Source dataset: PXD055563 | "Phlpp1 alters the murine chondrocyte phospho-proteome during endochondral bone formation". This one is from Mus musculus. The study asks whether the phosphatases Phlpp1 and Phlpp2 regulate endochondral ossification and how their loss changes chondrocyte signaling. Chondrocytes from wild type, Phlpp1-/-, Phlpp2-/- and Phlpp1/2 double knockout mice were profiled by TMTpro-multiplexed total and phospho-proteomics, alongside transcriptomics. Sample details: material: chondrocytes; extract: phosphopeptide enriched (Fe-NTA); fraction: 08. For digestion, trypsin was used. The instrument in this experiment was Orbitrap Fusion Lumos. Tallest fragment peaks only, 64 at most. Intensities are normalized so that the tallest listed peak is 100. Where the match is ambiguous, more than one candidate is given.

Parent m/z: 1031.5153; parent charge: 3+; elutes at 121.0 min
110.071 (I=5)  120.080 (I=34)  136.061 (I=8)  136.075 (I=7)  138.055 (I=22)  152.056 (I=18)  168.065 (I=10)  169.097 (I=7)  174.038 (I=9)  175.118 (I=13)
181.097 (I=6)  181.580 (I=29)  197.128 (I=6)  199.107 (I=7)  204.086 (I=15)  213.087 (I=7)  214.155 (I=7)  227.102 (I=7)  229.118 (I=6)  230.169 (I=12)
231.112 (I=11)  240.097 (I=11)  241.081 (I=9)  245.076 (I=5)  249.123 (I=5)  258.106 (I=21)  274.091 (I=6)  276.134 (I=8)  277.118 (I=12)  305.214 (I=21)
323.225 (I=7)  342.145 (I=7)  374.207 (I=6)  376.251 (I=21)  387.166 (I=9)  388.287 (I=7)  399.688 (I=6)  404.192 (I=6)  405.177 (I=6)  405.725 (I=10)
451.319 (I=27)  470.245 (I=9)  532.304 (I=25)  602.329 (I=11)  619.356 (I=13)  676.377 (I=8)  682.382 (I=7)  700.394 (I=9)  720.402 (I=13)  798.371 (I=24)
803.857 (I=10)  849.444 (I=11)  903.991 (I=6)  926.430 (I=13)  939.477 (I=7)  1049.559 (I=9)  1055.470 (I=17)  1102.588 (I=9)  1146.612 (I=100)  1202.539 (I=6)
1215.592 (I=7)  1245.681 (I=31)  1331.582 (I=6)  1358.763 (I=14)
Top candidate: (tmtpro)-ASSPC(triox)QEFEQFQIVPTVETPYLAR (0.85)
PTMs: a TMTpro tag on the N-terminus and trioxidation on C5; Molecular formula: C131[13C]7H211N31[15N]2O45S; Monoisotopic mass: 3091.5133 Da; Precursor mass error: +3.5 ppm; Matched intensity: 56%; Bond coverage: 12 of 23; Protein: Kinesin-like protein KIF1B (Kif1b, Q60575); Species: Mus musculus; Observed mass: 3091.524 Da
Peak assignments: immonium F at 120.08, immonium Y at 136.08, y(1) at 175.12, internal PT-H2O at 181.10, internal VP at 197.13, internal PT at 199.11, internal VE at 229.12, internal QE-H2O at 240.10, internal EF-CO at 249.12, internal QE at 258.11, internal QF at 276.13, internal EF at 277.12, tag ion at 305.21, internal PYL at 374.21, b(1) at 376.25, internal QEF-H2O at 387.17, internal QFQ at 404.19, internal QEF at 405.18, b(3)-H2O at 532.30, y(5)-NH3 at 602.33, y(5) at 619.36, y(6) at 720.40, y(7) at 849.44, y(9) at 1049.56, b(7) at 1055.47, y(10) at 1146.61, b(8) at 1202.54, y(11) at 1245.68, b(9) at 1331.58, y(12) at 1358.76